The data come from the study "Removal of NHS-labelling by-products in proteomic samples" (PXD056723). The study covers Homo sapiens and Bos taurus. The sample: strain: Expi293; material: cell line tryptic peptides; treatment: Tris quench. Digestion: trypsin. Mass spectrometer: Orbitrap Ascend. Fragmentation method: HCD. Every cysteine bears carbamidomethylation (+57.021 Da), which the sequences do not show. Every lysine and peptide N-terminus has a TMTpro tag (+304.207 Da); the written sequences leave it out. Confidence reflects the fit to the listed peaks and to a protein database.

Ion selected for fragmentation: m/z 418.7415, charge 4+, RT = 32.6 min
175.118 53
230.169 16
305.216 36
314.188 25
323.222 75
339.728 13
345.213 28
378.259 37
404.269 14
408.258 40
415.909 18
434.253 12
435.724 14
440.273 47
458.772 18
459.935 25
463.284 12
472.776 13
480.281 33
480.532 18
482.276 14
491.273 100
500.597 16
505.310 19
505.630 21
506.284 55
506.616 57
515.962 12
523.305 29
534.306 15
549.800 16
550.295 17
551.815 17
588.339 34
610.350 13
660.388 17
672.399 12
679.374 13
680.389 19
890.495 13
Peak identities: y1+ at 175.118 | y6++ at 314.188 | y8++ at 435.724 | b3++ at 345.213 | b5++ at 458.772 | b6++ at 523.305 | b7++ at 551.815 | y4-NH3+ at 482.276 | y6-NH3+ at 610.350 | b3-NH3+ at 672.399
Proposed peptides: {"RLDINEGAARPR": "almost certain, 98%"}
Precursor error: -7.9 ppm
Matched intensity: 21%
Bond coverage: 6 of 11
Measured neutral mass: 1670.937 Da